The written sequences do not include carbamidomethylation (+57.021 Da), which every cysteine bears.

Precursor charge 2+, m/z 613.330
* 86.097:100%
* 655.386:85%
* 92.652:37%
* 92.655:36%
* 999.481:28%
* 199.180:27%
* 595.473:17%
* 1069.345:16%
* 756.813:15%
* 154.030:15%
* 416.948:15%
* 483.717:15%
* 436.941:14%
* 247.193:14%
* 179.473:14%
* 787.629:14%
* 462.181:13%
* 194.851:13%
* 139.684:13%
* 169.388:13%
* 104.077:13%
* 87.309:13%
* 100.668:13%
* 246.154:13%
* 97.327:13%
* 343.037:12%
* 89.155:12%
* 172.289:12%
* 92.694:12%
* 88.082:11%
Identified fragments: y2 +AR (246.154), y7 (655.386), y10 +DND (999.481), a2 (199.180), immonium L/I (86.097)
Peptide call: ILDNDPAAGLAR
ID confidence: probable
Modified residues: none
Elemental formula: C52H88N16O18
Explained intensity: 40%
Backbone bonds with an ion: 3 of 11
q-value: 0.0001
Protein's organism: Sparus aurata
Observed mass: 1224.645 Da
Order taken from the database: D3-D5, P6-L10, A11-R12

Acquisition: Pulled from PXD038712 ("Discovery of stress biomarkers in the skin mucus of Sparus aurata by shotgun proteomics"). Organism of origin: Sparus aurata. The digestion used trypsin. Instrument: Q Exactive.